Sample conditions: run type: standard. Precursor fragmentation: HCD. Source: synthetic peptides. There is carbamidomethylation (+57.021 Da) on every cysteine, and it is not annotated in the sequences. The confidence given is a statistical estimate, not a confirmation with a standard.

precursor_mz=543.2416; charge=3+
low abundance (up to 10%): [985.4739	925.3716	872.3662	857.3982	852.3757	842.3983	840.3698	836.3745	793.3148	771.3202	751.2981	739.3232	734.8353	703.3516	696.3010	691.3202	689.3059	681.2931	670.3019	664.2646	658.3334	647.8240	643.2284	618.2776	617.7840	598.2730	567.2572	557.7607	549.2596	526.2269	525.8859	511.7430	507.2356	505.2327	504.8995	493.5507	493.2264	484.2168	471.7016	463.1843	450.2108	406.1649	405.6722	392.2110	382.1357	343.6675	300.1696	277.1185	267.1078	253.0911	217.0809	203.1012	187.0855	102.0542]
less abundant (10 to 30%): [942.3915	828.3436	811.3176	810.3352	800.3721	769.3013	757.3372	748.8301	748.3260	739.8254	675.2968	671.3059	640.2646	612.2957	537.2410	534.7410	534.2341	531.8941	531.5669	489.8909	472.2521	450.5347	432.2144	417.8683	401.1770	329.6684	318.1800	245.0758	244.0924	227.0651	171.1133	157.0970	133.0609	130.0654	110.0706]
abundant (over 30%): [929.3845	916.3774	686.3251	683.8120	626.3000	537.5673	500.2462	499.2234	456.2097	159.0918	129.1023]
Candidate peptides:
- DREVWNGKEHDEN | 0.99
Modifications: none | Chemical formula: C67H98N22O26 | Mass error: +0.4 ppm | Intensity explained: 48% | Backbone bonds with an ion: 11 of 12 | Stretches of unproven order: R2-E3
Peak labels: 133.0609 y1+ | 643.2284 y5+ | 771.3202 y6+ | 828.3436 y7+ | 942.3915 y8+ | 471.7016 y8++ | 504.8995 y12+++ | 401.1770 b3+ | 500.2462 b4+ | 686.3251 b5+ | 343.6675 b5++ | 800.3721 b6+ | 857.3982 b7+ | 985.4739 b8+ | 557.7607 b9++ | 626.3000 b10++ | 683.8120 b11++ | 748.3260 b12++ | 244.0924 y2-H2O+ | 245.0758 y2-NH3+ | 810.3352 y7-H2O+ | 811.3176 y7-NH3+ | 405.6722 y7-H2O++ | 406.1649 y7-NH3++ | 925.3716 y8-NH3+ | 463.1843 y8-NH3++ | 840.3698 b7-NH3+ | 549.2596 b9-NH3++ | 617.7840 b10-NH3++ | 675.2968 b11-NH3++ | 739.3232 b12-H2O++ | 739.8254 b12-NH3++ | 472.2521 a4+ | 658.3334 a5+ | 537.2410 precursor-H2O+++ | 537.5673 precursor-NH3+++ | 253.0911 internal-HD | 267.1078 internal-EH | 382.1357 internal-EHD | 102.0542 immonium E | 110.0706 immonium H | 159.0918 immonium W | 505.2327 y12+++ M+1 | 748.8301 b12++ M+1